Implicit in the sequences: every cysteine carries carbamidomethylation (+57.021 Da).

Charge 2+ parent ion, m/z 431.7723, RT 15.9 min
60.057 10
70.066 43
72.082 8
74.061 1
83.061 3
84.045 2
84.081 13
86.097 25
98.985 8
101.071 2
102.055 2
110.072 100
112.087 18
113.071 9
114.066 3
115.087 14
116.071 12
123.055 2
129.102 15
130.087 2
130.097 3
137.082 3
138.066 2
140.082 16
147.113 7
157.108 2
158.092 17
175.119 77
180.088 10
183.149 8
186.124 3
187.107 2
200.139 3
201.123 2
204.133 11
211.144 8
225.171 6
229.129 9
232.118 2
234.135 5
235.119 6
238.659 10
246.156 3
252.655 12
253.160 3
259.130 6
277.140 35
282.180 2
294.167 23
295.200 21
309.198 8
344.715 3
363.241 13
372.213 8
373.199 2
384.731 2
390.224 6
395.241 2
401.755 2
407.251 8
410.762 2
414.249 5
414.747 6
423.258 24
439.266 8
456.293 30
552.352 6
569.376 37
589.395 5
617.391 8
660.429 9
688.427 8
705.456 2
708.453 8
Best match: HRLPLAR
Confidence: 0.99
Other contenders: none
Modifications: none
Molecular formula: C38H67N15O8
Calculated mass: 861.5297 Da
Error: +0.4 ppm
Backbone bonds with an ion: 6 of 6
Species: Homo sapiens
Observed mass: 861.530 Da
Assignments: immonium H (110.07) | y1 (175.12) | immonium P (70.07) | y5 (569.38) | b2-NH3 (277.14) | y4 (456.29) | immonium L/I (86.10) | parent-NH3(2+) (423.26) | b2 (294.17) | immonium R-NH3 (112.09) | y1-NH3 (158.09) | y6(2+) (363.24) | b4(2+) (252.66) | a6 (660.43) | y2-NH3 (229.13) | internal-LP (211.14) | b3 (407.25) | b5 (617.39) | b6 (688.43) | internal-LP-CO (183.15) | y4-NH3 (439.27) | b5(2+) (309.20) | y6-NH3 (708.45) | b3-NH3 (390.22) | y5-NH3 (552.35) | a5 (589.40) | b6(2+) (344.72) | y2 (246.16) | internal-PLA (282.18) | y1-H2O (157.11)

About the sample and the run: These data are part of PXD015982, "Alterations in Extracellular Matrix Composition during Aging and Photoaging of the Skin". The specimen is from Homo sapiens. Sample details: material: skin, inner arm (sun-protected); extract: cellular fraction (NaCl/CHAPS). Proteolysis was carried out with trypsin. Measured on LTQ Orbitrap Velos.